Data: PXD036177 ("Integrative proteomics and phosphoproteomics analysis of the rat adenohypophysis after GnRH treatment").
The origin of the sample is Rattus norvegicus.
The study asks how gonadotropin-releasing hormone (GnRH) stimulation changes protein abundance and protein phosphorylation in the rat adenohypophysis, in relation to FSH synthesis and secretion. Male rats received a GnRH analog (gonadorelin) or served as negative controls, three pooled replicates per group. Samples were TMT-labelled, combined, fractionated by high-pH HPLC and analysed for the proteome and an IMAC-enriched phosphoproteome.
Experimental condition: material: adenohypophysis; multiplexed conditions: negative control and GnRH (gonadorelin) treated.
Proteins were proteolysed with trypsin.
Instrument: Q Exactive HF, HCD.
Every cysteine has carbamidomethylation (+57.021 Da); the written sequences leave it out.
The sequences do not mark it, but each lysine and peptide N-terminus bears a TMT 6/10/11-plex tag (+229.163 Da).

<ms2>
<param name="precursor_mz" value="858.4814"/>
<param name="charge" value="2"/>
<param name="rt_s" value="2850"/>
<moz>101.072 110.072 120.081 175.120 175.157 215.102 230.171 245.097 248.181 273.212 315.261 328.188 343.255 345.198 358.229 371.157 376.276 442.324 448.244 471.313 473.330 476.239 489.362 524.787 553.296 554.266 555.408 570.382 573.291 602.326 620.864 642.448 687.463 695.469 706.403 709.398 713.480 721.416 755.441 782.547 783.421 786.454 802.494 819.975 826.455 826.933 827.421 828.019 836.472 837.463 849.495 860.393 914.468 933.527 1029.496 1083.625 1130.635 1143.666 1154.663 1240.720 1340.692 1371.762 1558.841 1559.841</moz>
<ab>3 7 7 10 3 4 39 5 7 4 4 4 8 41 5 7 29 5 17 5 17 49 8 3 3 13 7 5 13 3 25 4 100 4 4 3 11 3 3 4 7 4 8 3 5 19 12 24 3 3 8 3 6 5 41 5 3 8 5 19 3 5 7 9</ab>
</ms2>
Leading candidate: DMPPLMDPTLK - 99%
PTMs: only the fixed ones
Calculated monoisotopic mass: 1714.9403 Da
Precursor error: +4.6 ppm
Bonds covered: 8 of 10
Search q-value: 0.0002
Species: Rattus norvegicus
Neutral mass: 1714.948 Da
Residues the ladder does not order: P4-L5, P8-T9
Peak labels:
687.463,y4
476.239,b2
1029.496,b7
345.198,b1
230.171,tag ion
376.276,y1
620.864,y9^2+
1240.720,y9
448.244,a2
573.291,b3
554.266,internal-PPLMD
1143.666,y8
489.362,y2
802.494,y5
914.468,b6
1371.762,y10
933.527,y6
1340.692,b10